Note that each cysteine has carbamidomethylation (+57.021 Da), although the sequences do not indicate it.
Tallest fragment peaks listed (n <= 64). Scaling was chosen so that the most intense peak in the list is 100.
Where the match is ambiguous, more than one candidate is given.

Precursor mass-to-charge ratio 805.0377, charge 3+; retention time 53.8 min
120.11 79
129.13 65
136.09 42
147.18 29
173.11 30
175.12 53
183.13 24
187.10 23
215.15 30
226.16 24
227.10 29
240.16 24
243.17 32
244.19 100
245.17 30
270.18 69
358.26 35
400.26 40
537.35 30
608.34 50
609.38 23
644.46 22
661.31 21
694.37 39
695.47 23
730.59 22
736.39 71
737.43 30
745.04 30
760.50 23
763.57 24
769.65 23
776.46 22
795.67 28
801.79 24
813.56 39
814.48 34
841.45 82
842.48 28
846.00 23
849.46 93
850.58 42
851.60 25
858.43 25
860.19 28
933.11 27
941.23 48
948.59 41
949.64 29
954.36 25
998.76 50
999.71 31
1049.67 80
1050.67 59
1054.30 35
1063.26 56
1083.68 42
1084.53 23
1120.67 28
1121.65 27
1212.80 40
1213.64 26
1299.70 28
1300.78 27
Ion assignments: 136.09: imm(Y) | 147.18: a2 | 175.12: y1 or b2 | 270.18: b3-H2O | 537.35: y4 | 608.34: y5 | 609.38: y5 iso1 | 737.43: y6 | 745.04: y13++ | 776.46: y20+++ | 860.19: y15++ | 949.64: y8 | 998.76: y17++ | 1050.67: y9
Call: SSIEDYDDSTSYTVLQ(+0.98)AAYKR
Certainty: 0.60
Other possibilities: anything else [0.40]
Measured neutral mass: 2412.091 Da

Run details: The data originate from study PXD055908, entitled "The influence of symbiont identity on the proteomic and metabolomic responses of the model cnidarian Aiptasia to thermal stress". The origin of the sample is Exaiptasia diaphana. Enzyme used for proteolysis: trypsin. Data were collected with HCD fragmentation on Orbitrap Fusion Lumos. Fragments were measured at unit resolution, so match them within 0.5 m/z.